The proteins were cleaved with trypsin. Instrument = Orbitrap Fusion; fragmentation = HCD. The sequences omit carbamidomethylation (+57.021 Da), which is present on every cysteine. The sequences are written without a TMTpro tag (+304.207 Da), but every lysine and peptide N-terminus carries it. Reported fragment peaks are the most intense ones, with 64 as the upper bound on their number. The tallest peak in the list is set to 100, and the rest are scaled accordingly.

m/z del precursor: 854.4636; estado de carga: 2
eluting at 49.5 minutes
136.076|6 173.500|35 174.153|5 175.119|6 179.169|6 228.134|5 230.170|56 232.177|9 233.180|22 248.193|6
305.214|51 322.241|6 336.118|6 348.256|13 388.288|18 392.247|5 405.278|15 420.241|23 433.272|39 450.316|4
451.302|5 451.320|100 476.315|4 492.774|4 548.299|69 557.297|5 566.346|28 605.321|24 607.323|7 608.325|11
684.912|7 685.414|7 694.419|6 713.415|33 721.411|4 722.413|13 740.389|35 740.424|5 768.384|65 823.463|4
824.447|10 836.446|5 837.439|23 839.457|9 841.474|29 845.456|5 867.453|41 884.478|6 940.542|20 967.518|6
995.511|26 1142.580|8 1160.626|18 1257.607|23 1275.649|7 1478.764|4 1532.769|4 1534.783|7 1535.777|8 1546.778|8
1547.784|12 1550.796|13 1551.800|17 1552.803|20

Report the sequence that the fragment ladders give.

Since the precursor at m/z 854.4636 has charge 2+, its neutral mass is 1706.913 Da.

We read the y series from the C-terminus, starting from water plus a proton (19.018):
y1 451.320: +432.302 = K(+304.21)
y2 566.346: +115.026 = D
y3 713.415: +147.069 = F
y4 841.474: +128.059 = Q
y5 940.542: +99.068 = V
y7 1160.626: +220.084 = possibly G + Y (order not shown)
y8 1275.649: +115.023 = D
The whole peptide (MH+) lies 432.27 above the last y ion, matching Q with the terminal +304.21

The b ladder begins at 1.007 (a proton) and is read from the N-terminus:
b1 433.272: +432.265 = Q with the terminal +304.21
b2 548.299: +115.027 = D
b3 605.321: +57.022 = G
b4 768.384: +163.063 = Y
b5 867.453: +99.069 = V
b6 995.511: +128.058 = Q
b7 1142.580: +147.069 = F
b8 1257.607: +115.027 = D
What is left from the last b ion to MH+ less water: 432.30 = K(+304.21)

QDGYVQFDK is the matched peptide, and its calculated mass is 1706.912 Da.

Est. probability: 0.99
Fragment annotation: {"451.320": "y1", "548.299": "b2", "768.384": "b4", "305.214": "cleaved tag", "867.453": "b5", "433.272": "b1", "740.389": "a4", "713.415": "y3", "841.474": "y4", "566.346": "y2", "995.511": "b6", "605.321": "b3", "1257.607": "b8", "940.542": "y5", "1160.626": "y7", "405.278": "a1", "824.447": "y4-17", "839.457": "a5", "1142.580": "b7", "1275.649": "y8", "136.076": "immonium Y", "967.518": "a6", "336.118": "DGY internal", "845.456": "parent-18^2", "228.134": "VQ internal", "823.463": "y4-18"}